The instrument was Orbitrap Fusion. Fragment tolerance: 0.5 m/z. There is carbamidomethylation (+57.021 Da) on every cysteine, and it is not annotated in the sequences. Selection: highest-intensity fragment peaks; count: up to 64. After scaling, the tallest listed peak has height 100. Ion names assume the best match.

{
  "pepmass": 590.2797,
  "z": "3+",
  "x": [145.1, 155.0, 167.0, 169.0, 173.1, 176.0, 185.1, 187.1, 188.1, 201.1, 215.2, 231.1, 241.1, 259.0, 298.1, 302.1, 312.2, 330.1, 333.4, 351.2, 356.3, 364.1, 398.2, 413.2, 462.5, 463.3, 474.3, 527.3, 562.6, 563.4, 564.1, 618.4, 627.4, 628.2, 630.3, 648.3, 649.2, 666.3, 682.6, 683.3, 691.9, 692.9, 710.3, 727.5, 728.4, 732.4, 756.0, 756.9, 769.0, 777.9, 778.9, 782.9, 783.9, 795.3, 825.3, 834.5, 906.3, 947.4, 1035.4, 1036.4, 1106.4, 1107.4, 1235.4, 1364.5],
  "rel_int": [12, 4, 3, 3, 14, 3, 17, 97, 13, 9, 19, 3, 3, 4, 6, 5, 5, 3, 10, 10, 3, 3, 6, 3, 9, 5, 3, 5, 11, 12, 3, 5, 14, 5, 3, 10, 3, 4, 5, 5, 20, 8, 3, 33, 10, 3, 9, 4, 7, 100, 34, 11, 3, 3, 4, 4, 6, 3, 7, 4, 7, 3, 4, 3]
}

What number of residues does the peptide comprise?
The peptide has 14 residues.

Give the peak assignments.
185.1 is y1+, 351.2 is y2+, 666.3 is y4+, 795.3 is y5+, 398.2 is y5++, 527.3 is y7++, 562.6 is y8++, 691.9 is y10++, 727.5 is y11++, 777.9 is y12++, 834.5 is y13++, 215.2 is b2+, 648.3 is y4-H2O+, 906.3 is y6-H2O+, 1035.4 is y7-H2O+, 298.1 is b3-H2O+, 187.1 is a2+, 627.4 is y9++ or b6-H2O+, 649.2 is y4-H2O+ M+1, 1036.4 is y7-H2O+ M+1

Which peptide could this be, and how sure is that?
1. TLTAEEAEEEWER(+10.01)R(+10.01) (99%)

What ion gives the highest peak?
The m/z 777.9 peak is y12++, meaning the last 12 residues (TAEEAEEEWERR), charge 2+.

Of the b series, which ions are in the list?
b2.